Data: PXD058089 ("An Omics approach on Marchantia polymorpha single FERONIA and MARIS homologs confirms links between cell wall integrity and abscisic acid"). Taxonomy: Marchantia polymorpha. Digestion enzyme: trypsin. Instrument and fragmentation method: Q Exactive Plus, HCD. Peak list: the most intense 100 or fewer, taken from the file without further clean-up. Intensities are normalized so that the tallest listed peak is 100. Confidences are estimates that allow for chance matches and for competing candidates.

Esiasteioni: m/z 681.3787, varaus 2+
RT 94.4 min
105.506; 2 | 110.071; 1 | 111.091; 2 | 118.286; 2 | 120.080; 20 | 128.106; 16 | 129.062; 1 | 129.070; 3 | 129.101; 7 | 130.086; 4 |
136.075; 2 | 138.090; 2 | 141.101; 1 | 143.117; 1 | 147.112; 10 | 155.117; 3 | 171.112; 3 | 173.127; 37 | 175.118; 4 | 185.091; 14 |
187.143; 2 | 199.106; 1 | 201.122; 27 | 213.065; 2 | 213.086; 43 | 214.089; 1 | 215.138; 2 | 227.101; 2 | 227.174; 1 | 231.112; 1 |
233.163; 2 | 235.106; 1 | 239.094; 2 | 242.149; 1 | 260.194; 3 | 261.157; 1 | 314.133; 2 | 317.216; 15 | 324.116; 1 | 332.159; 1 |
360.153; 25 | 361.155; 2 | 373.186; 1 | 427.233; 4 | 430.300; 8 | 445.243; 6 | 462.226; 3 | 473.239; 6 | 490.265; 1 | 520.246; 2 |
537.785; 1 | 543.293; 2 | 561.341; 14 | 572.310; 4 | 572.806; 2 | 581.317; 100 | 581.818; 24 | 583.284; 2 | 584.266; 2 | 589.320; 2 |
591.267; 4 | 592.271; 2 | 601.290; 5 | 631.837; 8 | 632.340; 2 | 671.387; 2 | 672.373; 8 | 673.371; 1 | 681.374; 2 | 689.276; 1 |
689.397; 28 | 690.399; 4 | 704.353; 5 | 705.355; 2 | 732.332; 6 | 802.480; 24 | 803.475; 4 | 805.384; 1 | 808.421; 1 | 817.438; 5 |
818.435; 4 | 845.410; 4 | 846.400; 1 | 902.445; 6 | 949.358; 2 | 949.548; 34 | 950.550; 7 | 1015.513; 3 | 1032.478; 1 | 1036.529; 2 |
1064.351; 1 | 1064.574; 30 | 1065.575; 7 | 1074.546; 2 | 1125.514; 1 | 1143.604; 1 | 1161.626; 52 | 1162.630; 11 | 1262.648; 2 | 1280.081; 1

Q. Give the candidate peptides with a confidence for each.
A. {"VTPDFIQMLGLK": "very strong"}

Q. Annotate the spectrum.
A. 120.08 is Imm-F, 129.10 is y1-H2O, 130.09 is y1-NH3, 143.12 is internal-LG-CO, 147.11 is y1, 171.11 is internal-LG, 173.13 is a2, 185.09 is internal-PD-CO, 199.11 is internal-TP, 201.12 is b2, 213.09 is internal-PD, 214.09 is internal-PD iso1, 233.16 is internal-FI-CO, 242.15 is internal-IQ, 260.19 is y2, 261.16 is internal-FI, 314.13 is internal-TPD, 317.22 is y3, 360.15 is internal-PDF, 361.16 is internal-PDF iso1, 373.19 is internal-IQM, 430.30 is y4, 473.24 is internal-PDFI, 561.34 is y5, 572.31 is y10-H2O^2+, 572.81 is y10-H2O^2+ iso1, 581.32 is y10^2+, 581.82 is y10^2+ iso1, 601.29 is internal-PDFIQ, 631.84 is y11^2+, 632.34 is y11^2+ iso1, 672.37 is precursor-H2O^2+, 681.37 is precursor^2+, 689.40 is y6, 690.40 is y6 iso1, 732.33 is internal-PDFIQM, 802.48 is y7, 949.55 is y8, 950.55 is y8 iso1, 1064.57 is y9, 1065.58 is y9 iso1, 1161.63 is y10, 1162.63 is y10 iso1